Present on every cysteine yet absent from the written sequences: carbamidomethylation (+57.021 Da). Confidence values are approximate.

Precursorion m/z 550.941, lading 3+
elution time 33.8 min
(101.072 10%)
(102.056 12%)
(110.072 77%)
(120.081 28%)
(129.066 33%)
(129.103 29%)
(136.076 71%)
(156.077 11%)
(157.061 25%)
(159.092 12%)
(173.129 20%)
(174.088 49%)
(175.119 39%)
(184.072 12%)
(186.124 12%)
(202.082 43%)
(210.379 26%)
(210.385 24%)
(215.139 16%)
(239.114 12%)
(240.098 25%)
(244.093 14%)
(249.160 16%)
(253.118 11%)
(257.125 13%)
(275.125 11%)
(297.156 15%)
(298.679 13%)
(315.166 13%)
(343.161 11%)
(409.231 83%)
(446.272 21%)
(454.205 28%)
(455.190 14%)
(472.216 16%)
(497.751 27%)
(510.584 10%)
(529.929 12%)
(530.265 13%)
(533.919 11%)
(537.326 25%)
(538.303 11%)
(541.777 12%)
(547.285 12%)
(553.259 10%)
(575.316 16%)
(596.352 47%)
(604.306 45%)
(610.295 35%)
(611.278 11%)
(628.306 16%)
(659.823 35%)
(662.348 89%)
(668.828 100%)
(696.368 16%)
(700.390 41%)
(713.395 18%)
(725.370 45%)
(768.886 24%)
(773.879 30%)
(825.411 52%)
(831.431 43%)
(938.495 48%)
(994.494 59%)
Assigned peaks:
- 175.119: y1
- 409.231: y3
- 537.326: y4
- 700.390: y5
- 831.431: y6
- 994.494: y7
- 497.751: y7 2+
- 547.285: y8 2+
- 604.306: y9 2+
- 668.828: y10 2+
- 725.370: y11 2+
- 768.886: y12 2+
- 202.082: b2
- 315.166: b3
- 659.823: y10-H2O 2+
- 184.072: b2-H2O
- 297.156: b3-H2O
- 174.088: a2
- 244.093: int(EN)
- 343.161: int(ENV)
- 102.056: immonium E
- 110.072: immonium H
- 136.076: immonium Y
Best match: NSLENVYMYKPHR
Est. probability: 99%
Monoisotopic mass: 1649.7984 Da
Share of listed intensity explained: 50%
Cleavages seen: 11 of 12
Observed mass: 1649.801 Da

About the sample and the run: Sample organism: Homo sapiens. Recorded for this sample: strain: U2OS; material: cells; method: Q Exactive HF; fraction: F4. The proteins had been digested by trypsin. Note that fragmentation was by HCD.